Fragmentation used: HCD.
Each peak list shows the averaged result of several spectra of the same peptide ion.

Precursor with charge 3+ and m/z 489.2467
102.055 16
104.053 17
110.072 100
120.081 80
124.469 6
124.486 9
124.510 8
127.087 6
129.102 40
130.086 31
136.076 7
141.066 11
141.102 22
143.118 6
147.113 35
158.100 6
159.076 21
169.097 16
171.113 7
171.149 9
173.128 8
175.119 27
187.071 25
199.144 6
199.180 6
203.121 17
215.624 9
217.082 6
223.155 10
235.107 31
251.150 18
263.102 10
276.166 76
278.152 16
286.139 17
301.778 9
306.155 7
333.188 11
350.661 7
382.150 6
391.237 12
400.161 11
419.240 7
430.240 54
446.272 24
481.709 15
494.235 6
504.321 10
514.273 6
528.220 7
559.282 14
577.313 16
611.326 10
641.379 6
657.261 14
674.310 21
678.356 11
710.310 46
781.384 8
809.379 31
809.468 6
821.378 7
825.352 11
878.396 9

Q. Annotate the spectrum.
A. 147.11 -> y1 +K | 278.15 -> y2 +M | 391.24 -> y3 +L | 504.32 -> y4 +I | 641.38 -> y5 +H | 809.47 -> y7 +PA | 263.10 -> b2 +DF | 400.16 -> b3 +H | 528.22 -> b4 +Q | 657.26 -> b5 +E | 825.35 -> b7 +PA | 481.71 -> b8^2 +H | 129.10 -> y1-18 | 130.09 -> y1-17 | 382.15 -> b3-18 | 235.11 -> a2 | 306.16 -> PAH internal | 419.24 -> PAHI internal | 102.06 -> imm. E | 104.05 -> imm. M | 110.07 -> imm. H | 120.08 -> imm. F

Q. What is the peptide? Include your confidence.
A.
1. DFHQEPAHILMK: 99%

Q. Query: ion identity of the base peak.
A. The ion imm. H accounts for m/z 110.072: the immonium ion of histidine.

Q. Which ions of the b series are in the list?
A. b2, b3, b4, b5, b7 and b8.

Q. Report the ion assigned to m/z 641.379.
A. What appears at m/z 641.379 is y5, namely the last 5 residues (HILMK), charge 1+.